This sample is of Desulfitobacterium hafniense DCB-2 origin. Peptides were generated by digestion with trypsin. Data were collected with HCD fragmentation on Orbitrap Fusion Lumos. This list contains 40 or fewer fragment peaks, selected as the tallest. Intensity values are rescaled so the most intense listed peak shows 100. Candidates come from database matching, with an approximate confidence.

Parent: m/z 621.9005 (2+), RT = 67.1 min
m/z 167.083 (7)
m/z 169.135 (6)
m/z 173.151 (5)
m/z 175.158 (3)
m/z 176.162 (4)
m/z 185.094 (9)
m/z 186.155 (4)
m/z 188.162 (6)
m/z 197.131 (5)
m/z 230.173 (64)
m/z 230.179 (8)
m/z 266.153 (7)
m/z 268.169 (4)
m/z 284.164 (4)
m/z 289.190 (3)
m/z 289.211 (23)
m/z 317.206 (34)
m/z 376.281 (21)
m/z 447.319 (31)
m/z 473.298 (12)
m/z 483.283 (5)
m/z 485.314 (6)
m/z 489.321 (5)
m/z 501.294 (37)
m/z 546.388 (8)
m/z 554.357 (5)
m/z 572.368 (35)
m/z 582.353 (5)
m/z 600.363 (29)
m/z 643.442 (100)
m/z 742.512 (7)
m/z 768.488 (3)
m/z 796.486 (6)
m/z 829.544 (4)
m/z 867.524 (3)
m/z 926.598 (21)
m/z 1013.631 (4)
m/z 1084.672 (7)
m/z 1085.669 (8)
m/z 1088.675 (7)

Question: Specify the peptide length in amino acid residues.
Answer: 8 amino acid residues.

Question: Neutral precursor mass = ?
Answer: Take the m/z, subtract 1.00728, multiply what remains by 2, and you get 1241.786 Da.

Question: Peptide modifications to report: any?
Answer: Yes, list a TMT 6/10/11-plex tag on the N-terminus and a TMT 6/10/11-plex tag on K8.

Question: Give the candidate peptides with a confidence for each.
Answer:
1) (+229.16)-SPSVPVAK(+229.16) 99%

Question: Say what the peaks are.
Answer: 167.083 (int(PS-18)), 169.135 (int(VP-28)), 185.094 (int(PS)), 197.131 (int(VP)), 230.173 (intact tag), 266.153 (int(PSV-18)), 268.169 (int(PVA)), 284.164 (int(PSV)), 289.211 (a1), 317.206 (b1), 376.281 (y1), 447.319 (y2), 473.298 (a3), 483.283 (b3-18), 501.294 (b3), 546.388 (y3), 572.368 (a4), 582.353 (b4-18), 600.363 (b4), 643.442 (y4), 742.512 (y5), 768.488 (a6), 796.486 (b6), 829.544 (y6), 867.524 (b7), 926.598 (y7)